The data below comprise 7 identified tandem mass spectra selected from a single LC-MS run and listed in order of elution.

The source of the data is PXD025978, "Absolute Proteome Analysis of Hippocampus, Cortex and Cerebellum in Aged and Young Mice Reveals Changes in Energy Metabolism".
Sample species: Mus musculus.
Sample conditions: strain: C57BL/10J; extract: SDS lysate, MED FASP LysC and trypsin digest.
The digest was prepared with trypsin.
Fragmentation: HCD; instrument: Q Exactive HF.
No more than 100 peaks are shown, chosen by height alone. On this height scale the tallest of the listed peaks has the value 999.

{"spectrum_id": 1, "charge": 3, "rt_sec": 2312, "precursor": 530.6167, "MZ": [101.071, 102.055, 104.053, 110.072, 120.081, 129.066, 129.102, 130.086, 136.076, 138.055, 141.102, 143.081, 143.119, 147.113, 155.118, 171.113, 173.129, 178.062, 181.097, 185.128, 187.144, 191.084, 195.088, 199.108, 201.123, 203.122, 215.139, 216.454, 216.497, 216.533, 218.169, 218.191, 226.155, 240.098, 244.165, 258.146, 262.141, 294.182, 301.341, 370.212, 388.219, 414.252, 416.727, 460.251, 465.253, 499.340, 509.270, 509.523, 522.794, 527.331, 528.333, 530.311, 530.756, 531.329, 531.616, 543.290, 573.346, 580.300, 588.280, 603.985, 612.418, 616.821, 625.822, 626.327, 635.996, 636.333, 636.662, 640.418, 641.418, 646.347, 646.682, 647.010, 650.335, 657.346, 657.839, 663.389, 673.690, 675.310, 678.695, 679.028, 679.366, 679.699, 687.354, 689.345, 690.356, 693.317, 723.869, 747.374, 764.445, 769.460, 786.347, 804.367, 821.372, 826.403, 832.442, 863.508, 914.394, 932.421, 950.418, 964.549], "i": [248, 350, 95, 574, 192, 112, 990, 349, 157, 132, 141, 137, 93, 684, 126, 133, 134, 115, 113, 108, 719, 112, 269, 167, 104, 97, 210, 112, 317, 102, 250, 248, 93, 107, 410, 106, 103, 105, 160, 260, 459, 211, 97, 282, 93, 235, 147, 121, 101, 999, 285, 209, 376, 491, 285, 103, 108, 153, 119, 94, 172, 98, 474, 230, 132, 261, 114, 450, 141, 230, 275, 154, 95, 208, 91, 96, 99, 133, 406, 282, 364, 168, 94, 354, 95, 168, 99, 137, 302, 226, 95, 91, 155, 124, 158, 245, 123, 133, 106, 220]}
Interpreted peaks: 101.071: immonium Q, 102.055: immonium E, 129.102: y1-H2O, 130.086: y1-NH3, 147.113: y1, 226.155: y2-H2O, 244.165: y2, 370.212: y4-H2O, 388.219: y4, 414.252: b4, 527.331: b5, 528.333: b5 M+1, 588.280: y5-H2O, 612.418: a6, 640.418: b6, 641.418: b6 M+1, 675.310: y6-H2O, 693.317: y6, 769.460: b7, 804.367: y7-NH3, 821.372: y7, 932.421: y8-H2O, 950.418: y8
Best match: GRTVIIEQSW(+31.99)GSPK (confidence 0.90)
Modifications: dioxidation on W10
Precursor mass error: +4.6 ppm
Precursor neutral mass: 1588.828 Da

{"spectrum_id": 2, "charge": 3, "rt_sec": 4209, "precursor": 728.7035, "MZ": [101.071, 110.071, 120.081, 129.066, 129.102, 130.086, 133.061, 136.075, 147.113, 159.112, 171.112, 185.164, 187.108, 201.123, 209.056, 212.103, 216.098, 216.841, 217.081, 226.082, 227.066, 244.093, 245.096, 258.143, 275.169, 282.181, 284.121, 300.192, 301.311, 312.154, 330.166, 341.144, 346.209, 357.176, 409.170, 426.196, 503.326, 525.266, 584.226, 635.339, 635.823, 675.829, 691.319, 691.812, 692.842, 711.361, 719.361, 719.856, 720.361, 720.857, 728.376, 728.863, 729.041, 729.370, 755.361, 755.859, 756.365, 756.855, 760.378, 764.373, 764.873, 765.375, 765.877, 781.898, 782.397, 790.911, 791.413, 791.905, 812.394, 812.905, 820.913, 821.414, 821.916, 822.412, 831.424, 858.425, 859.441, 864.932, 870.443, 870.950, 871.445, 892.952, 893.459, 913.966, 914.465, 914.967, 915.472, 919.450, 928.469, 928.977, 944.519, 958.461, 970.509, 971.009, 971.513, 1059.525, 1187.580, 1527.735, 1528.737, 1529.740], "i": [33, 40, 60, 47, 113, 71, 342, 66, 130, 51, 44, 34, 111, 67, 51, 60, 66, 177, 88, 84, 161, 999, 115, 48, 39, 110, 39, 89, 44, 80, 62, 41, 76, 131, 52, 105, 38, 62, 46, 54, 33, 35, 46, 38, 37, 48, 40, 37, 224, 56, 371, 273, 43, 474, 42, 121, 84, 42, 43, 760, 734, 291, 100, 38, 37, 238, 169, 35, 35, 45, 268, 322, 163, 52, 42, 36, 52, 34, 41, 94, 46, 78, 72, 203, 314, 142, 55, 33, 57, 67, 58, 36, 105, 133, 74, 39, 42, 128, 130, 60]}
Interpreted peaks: 101.071: immonium Q, 129.102: y1-H2O, 130.086: y1-NH3, 147.113: y1, 159.112: SV-CO internal, 187.108: SV internal, 201.123: IS internal, 212.103: PN internal, 216.098: a2, 226.082: b2-H2O, 227.066: b2-NH3, 244.093: b2, 245.096: b2 M+1, 258.143: y2-NH3, 275.169: y2, 282.181: ISV-H2O internal, 300.192: ISV internal, 341.144: PNE internal, 346.209: y3, 357.176: b3, 426.196: b4-H2O, 525.266: b5-H2O, 584.226: PNEQD internal, 755.361: y13-H2O(2+), 755.859: y13-NH3(2+), 756.365: y13-NH3(2+) M+1, 760.378: y6, 764.373: y13(2+), 764.873: y13(2+) M+1, 765.375: y13(2+) M+2, 765.877: y13(2+) M+3, 781.898: b14-NH3(2+), 782.397: b14-NH3(2+) M+1, 812.394: y14-NH3(2+), 820.913: y14(2+), 821.414: y14(2+) M+1, 821.916: y14(2+) M+2, 822.412: y14(2+) M+3, 831.424: y7, 870.443: y15(2+), 870.950: y15(2+) M+1, 871.445: y15(2+) M+2, 913.966: y16(2+), 914.465: y16(2+) M+1, 914.967: y16(2+) M+2, 915.472: y16(2+) M+3, 919.450: b16(2+), 944.519: y8, 970.509: y17(2+), 971.009: y17(2+) M+1, 971.513: y17(2+) M+2, 1059.525: y9, 1187.580: y10, 1527.735: y13, 1528.737: y13 M+1, 1529.740: y13 M+2
Best match: DQISVLPNEQDLAREEAQK as its M+1 isotope (confidence 0.99)
Modifications: none
Precursor neutral mass: 2183.089 Da (M+1 peak)

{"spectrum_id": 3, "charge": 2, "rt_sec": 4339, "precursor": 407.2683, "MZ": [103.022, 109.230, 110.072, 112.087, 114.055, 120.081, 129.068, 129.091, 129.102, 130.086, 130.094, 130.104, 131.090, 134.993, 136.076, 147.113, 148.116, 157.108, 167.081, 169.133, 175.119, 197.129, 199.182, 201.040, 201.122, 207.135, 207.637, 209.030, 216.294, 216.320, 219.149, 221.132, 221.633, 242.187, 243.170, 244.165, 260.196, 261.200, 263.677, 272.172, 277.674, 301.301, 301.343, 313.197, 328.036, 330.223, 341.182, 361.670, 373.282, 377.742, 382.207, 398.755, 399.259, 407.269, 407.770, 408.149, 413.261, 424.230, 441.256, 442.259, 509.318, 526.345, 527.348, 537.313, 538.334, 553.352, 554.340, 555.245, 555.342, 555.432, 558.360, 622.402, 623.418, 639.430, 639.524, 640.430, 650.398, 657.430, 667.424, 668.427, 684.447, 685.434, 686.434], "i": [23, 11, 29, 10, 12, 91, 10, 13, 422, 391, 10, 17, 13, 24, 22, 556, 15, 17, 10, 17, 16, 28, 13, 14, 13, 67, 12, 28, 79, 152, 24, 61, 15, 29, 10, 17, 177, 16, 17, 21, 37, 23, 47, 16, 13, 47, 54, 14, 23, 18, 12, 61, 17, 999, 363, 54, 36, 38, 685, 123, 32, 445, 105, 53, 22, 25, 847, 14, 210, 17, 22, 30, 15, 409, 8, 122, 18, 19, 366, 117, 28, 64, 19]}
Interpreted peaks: 112.087: immonium R-NH3, 129.102: y1-H2O, 130.086: y1-NH3, 130.104: y1-H2O M+1, 131.090: y1-NH3 M+1, 147.113: y1, 148.116: y1 M+1, 221.132: b4(2+), 221.633: b4(2+) M+1, 242.187: y2-H2O, 243.170: y2-NH3, 260.196: y2, 261.200: y2 M+1, 277.674: b5(2+), 313.197: b3, 373.282: y3, 398.755: precursor-NH3(2+), 399.259: precursor-NH3(2+) M+1, 407.269: precursor(2+), 407.770: precursor(2+) M+1, 413.261: a4, 424.230: b4-NH3, 441.256: b4, 442.259: b4 M+1, 526.345: a5, 527.348: a5 M+1, 537.313: b5-NH3, 554.340: b5, 555.342: b5 M+1, 558.360: y5, 639.430: a6, 640.430: a6 M+1, 650.398: b6-NH3, 657.430: y6, 667.424: b6, 668.427: b6 M+1
Best match: RVGQLLK (confidence 0.95)
Modifications: none
Precursor mass error: -1.4 ppm
Precursor neutral mass: 812.522 Da

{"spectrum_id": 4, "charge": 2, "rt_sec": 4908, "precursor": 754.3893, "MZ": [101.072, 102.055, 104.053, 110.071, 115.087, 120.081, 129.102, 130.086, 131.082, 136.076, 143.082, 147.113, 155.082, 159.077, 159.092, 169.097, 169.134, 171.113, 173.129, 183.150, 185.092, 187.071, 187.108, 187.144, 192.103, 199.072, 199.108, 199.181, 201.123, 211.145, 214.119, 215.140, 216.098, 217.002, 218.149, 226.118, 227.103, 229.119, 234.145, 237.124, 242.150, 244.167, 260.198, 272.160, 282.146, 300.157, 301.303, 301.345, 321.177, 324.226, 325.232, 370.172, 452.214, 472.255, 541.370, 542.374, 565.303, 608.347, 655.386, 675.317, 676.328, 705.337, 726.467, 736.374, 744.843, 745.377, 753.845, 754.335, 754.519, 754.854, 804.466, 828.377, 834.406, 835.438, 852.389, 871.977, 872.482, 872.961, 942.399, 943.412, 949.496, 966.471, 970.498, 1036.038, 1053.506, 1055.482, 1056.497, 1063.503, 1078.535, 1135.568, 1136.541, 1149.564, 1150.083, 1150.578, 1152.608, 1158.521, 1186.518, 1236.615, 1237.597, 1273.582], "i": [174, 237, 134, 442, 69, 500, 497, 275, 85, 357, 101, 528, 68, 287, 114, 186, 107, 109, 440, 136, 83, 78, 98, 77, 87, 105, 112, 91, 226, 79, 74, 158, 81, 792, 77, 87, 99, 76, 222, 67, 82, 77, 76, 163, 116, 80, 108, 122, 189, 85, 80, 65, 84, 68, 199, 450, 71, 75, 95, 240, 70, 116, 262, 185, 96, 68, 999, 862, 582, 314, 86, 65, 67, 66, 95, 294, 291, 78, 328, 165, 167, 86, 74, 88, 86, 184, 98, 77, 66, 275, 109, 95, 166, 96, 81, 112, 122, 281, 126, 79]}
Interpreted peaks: 102.055: immonium E, 120.081: immonium F, 129.102: y1-H2O, 130.086: y1-NH3, 131.082: a2, 147.113: y1, 159.077: b2, 244.167: a3, 260.198: y2, 272.160: b3, 736.374: y6, 745.377: precursor-H2O(2+), 949.496: y8, 1078.535: y9, 1135.568: y10, 1236.615: y11
Best match: SALTGENVEEAFLK (confidence 0.99)
Modifications: none
Precursor mass error: +4.9 ppm
Precursor neutral mass: 1506.764 Da

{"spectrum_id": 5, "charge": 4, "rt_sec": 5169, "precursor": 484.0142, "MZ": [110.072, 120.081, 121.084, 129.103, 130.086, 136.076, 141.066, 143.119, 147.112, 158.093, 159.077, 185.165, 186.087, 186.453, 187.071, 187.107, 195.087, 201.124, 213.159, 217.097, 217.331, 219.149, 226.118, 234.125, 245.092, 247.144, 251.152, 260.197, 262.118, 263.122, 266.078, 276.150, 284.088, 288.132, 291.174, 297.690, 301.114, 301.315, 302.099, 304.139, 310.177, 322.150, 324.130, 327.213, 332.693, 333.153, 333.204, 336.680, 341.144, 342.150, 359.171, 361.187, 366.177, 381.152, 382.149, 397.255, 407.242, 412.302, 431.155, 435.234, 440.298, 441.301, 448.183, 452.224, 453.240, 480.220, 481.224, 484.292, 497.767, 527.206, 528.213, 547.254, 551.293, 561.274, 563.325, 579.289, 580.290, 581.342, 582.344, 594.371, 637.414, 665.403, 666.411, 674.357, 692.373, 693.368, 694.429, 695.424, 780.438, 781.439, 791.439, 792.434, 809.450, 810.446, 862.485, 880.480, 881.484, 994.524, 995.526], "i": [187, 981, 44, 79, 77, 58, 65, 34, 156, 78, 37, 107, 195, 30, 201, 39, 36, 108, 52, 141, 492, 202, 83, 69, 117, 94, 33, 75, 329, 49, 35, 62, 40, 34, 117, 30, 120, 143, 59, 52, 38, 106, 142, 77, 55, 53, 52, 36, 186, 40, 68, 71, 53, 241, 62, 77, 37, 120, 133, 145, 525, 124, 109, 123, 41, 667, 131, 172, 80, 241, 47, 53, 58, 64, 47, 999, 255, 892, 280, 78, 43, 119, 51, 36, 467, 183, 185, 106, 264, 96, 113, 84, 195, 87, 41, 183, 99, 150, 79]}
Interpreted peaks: 110.072: immonium H, 120.081: immonium F, 121.084: immonium F M+1, 129.103: y1-H2O, 130.086: y1-NH3, 147.112: y1, 158.093: NA-CO internal, 159.077: a2, 185.165: VI-CO internal, 186.087: NA internal, 187.071: b2, 195.087: HG internal, 213.159: VI internal, 219.149: VF-CO internal, 234.125: FN-CO internal, 247.144: VF internal, 251.152: HL internal, 260.197: y2, 262.118: FN internal, 263.122: FN internal M+1, 291.174: y5(2+), 301.114: NAD internal, 304.139: PSH-H2O internal, 322.150: PSH internal, 324.130: b3, 333.153: FNA internal, 361.187: VFN internal, 381.152: b4, 397.255: y3, 435.234: IPSH internal, 448.183: FNAD internal, 452.224: a5, 480.220: b5, 481.224: b5 M+1, 497.767: y9(2+), 551.293: a6, 561.274: b6-H2O, 563.325: y5-H2O, 579.289: b6, 580.290: b6 M+1, 581.342: y5, 582.344: y5 M+1, 674.357: b7-H2O, 692.373: b7, 694.429: y6, 791.439: b8, 809.450: y7, 862.485: y8-H2O, 880.480: y8, 881.484: y8 M+1, 994.524: y9, 995.526: y9 M+1
Best match: DAHGVVIVFNADIPSHLK as its M+1 isotope (confidence 0.99)
Modifications: none
Precursor neutral mass: 1932.028 Da (M+1 peak)

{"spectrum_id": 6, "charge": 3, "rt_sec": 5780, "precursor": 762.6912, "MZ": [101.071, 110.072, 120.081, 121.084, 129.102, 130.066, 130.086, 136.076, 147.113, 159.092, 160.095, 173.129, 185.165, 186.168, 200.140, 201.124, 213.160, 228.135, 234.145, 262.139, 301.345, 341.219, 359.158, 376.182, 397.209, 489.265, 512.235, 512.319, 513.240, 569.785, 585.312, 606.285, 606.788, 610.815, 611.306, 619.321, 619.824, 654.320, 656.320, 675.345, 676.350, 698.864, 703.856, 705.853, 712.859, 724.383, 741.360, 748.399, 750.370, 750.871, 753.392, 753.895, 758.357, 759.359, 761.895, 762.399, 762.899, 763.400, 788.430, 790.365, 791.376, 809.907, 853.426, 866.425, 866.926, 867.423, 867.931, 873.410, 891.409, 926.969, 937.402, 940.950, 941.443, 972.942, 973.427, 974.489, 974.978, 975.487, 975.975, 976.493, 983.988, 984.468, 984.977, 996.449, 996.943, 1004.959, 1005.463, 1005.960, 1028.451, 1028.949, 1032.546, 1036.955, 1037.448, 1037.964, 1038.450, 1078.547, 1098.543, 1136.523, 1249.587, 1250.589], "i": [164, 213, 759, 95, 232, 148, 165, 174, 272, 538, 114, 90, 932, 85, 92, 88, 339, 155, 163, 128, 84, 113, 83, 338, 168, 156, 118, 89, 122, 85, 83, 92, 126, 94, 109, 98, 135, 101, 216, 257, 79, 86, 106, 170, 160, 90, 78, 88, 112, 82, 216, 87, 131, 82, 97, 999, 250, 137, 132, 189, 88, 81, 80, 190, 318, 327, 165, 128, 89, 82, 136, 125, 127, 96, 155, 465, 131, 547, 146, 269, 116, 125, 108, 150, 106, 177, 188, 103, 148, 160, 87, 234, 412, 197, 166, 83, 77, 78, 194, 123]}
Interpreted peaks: 101.071: immonium Q, 129.102: y1-H2O, 130.086: y1-NH3, 136.076: immonium Y, 147.113: y1, 159.092: immonium W, 160.095: immonium W M+1, 185.165: a2, 186.168: a2 M+1, 213.160: b2, 262.139: y2, 341.219: b3, 359.158: y3-NH3, 376.182: y3, 489.265: y4, 675.345: y5, 676.350: y5 M+1, 790.365: y6, 873.410: y7-CH4SO, 937.402: y7, 1004.959: y16-CH4SO(2+), 1005.463: y16-CH4SO(2+) M+1, 1005.960: y16-CH4SO(2+) M+2, 1028.451: y16-NH3(2+), 1028.949: y16-NH3(2+) M+1, 1036.955: y16(2+), 1037.448: y16(2+) M+1, 1249.587: b10, 1250.589: b10 M+1
Best match: LVQYLRECEDVM(+15.99)DWINDK as its M+1 isotope (confidence 0.99)
Modifications: oxidation on M12
Precursor neutral mass: 2285.052 Da (M+1 peak)

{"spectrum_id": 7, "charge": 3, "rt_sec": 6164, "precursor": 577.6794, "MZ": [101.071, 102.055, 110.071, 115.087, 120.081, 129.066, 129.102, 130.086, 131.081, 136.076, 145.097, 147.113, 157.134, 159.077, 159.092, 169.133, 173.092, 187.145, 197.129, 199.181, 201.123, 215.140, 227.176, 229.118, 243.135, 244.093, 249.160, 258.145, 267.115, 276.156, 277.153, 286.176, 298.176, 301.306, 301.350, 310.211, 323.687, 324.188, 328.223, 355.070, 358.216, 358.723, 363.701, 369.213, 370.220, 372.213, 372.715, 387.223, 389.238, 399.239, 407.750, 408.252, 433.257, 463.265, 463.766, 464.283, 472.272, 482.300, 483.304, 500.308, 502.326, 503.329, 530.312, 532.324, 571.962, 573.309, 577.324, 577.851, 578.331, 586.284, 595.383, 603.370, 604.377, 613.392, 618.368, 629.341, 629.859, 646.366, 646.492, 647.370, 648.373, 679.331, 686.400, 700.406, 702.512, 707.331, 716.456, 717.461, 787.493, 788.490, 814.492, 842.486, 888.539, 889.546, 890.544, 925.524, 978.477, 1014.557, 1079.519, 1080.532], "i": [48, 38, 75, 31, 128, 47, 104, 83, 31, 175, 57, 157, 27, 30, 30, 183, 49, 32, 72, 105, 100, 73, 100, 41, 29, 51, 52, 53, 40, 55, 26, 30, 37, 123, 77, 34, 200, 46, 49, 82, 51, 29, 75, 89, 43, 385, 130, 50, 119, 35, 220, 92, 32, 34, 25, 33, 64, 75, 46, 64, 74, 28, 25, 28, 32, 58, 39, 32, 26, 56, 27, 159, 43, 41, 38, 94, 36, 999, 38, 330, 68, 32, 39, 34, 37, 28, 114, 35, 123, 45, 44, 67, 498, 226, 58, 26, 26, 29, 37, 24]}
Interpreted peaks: 102.055: immonium E, 129.102: y1-H2O, 130.086: y1-NH3, 136.076: immonium Y, 145.097: TA-CO internal, 147.113: y1, 169.133: PV-CO internal, 173.092: TA internal, 187.145: LT-CO internal, 197.129: PV internal, 199.181: LL-CO internal, 201.123: VT internal, 215.140: LT internal, 227.176: LL internal, 243.135: LE internal, 249.160: a2, 258.145: y2-H2O, 276.156: y2, 277.153: b2, 286.176: TAL internal, 298.176: PVT internal, 310.211: LTL-H2O internal, 323.687: b5(2+), 324.188: b5(2+) M+1, 328.223: LTL internal, 363.701: b6-NH3(2+), 369.213: PVTA internal, 370.220: RVN internal, 372.213: b6(2+), 372.715: b6(2+) M+1, 387.223: TALT internal, 389.238: y3, 433.257: b3, 463.265: b8-H2O(2+), 463.766: b8-H2O(2+) M+1, 472.272: b8(2+), 482.300: PVTAL internal, 483.304: LRVN internal, 502.326: y4, 503.329: y4 M+1, 532.324: b4, 603.370: y5, 604.377: y5 M+1, 618.368: a5, 629.341: b5-NH3, 646.366: b5, 647.370: b5 M+1, 648.373: b5 M+2, 716.456: y6, 717.461: y6 M+1, 787.493: y7, 788.490: y7 M+1, 814.492: a7, 842.486: b7, 888.539: y8, 889.546: y8 M+1, 890.544: y8 M+2, 925.524: b8-H2O
Best match: YLRVNPVTALTLLEK as its M+1 isotope (confidence 0.99)
Modifications: none
Precursor neutral mass: 1730.016 Da (M+1 peak)